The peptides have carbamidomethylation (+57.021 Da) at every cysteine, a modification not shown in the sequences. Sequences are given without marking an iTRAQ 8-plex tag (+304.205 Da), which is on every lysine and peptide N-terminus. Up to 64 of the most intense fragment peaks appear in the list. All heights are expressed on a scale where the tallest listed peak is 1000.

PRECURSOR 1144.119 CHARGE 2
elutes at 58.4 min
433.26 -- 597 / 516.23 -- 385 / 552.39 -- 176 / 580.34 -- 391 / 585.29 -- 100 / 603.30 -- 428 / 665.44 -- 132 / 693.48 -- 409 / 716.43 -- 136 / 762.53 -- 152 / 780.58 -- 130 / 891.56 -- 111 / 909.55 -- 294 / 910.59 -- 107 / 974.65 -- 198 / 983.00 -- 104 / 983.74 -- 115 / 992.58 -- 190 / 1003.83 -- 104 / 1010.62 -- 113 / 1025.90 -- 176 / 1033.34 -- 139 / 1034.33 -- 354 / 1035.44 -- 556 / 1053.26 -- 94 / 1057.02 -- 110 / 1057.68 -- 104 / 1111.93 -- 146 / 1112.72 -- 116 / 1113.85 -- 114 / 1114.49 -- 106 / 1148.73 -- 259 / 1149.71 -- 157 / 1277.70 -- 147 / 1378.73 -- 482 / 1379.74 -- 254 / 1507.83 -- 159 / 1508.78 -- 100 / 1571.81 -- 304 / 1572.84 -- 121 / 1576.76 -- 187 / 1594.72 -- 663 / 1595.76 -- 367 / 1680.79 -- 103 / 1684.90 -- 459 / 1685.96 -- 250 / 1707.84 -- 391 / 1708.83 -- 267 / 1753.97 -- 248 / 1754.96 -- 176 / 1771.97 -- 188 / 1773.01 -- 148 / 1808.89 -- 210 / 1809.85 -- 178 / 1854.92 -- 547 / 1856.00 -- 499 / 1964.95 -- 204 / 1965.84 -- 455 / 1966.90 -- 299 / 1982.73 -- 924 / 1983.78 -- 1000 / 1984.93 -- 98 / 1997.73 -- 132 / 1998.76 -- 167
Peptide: QFLSETEKLSPEDR
Assignment confidence: 99%
Lower-ranked matches: nothing close
Formula: C86[13C]14H163N25[15N]2O33
Monoisotopic mass: 2286.2317 Da
Share of listed intensity explained: 61%
Backbone bonds with an ion: 11 of 13
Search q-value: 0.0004
Source protein: Ubiquitin carboxyl-terminal hydrolase isozyme L1 (Uchl1, Q00981)
Residues: 116-129
Measured neutral mass: 2286.223 Da
Residues the ladder does not order: P11-D13
Explained peaks:
b1	433.26
y4	516.23
a2	552.39
b2	580.34
y5-H2O	585.29
y5	603.30
a3	665.44
b3	693.48
y6	716.43
b4-H2O	762.53
b4	780.58
b5-H2O	891.56
b5	909.55
b5 isotope	910.59
b6-H2O	992.58
b6	1010.62
b13(2+)	1057.02
y7	1148.73
y7 isotope	1149.71
y8	1277.70
y9	1378.73
y9 isotope	1379.74
y10	1507.83
y10 isotope	1508.78
b8	1571.81
b8 isotope	1572.84
y11-H2O	1576.76
y11	1594.72
y11 isotope	1595.76
b9	1684.90
b9 isotope	1685.96
y12	1707.84
y12 isotope	1708.83
b10-H2O	1753.97
b10	1771.97
b10 isotope	1773.01
y13	1854.92
y13 isotope	1856.00

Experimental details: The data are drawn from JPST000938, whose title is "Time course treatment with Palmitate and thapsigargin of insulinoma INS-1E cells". Biological source: Rattus rattus. Recorded for this sample: material: INS-1E insulinoma cells; strain: INS-1E. Proteins were digested with trypsin. Measured on LTQ Orbitrap Velos (CID). Expect fragment mass errors of up to 0.5 m/z.